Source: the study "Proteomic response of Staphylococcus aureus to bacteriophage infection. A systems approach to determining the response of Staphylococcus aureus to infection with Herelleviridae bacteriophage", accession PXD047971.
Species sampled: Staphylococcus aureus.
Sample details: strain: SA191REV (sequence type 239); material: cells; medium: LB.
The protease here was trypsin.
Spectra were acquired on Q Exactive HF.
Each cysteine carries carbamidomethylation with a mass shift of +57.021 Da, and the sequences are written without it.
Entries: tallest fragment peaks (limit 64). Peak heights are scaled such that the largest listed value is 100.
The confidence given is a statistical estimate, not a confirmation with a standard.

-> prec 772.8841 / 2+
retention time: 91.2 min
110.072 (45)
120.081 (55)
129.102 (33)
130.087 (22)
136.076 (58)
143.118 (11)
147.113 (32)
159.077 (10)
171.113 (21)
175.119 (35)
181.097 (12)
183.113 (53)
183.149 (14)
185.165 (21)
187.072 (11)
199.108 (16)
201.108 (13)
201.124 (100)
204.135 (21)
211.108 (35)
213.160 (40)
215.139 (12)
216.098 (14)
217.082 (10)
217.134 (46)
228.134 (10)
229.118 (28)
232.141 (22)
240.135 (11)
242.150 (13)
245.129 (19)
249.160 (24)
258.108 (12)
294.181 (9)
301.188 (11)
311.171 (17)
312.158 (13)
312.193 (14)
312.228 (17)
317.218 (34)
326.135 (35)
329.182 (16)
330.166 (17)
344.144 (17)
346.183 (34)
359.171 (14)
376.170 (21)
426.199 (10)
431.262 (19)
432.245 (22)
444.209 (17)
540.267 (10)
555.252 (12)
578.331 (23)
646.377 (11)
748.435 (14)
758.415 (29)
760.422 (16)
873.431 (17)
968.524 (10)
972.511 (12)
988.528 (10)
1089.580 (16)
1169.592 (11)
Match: MPFNSGYAVFNGLK, probability 99%
Modified residues: none | Bond coverage: 7 of 13 | Order not fixed by the main ion series: M1-F3, N4-S5, G6-Y7, A8-V9, G12-L13
Fragment assignments: 120.081 = F immonium, 129.102 = y(1)-18, 130.087 = y(1)-17, 136.076 = Y immonium, 147.113 = y(1), 201.108 = a(2), 317.218 = y(3), 359.171 = int PFN, 376.170 = b(3), 431.262 = y(4), 578.331 = y(5), 748.435 = y(7), 968.524 = y(9), 1169.592 = y(11)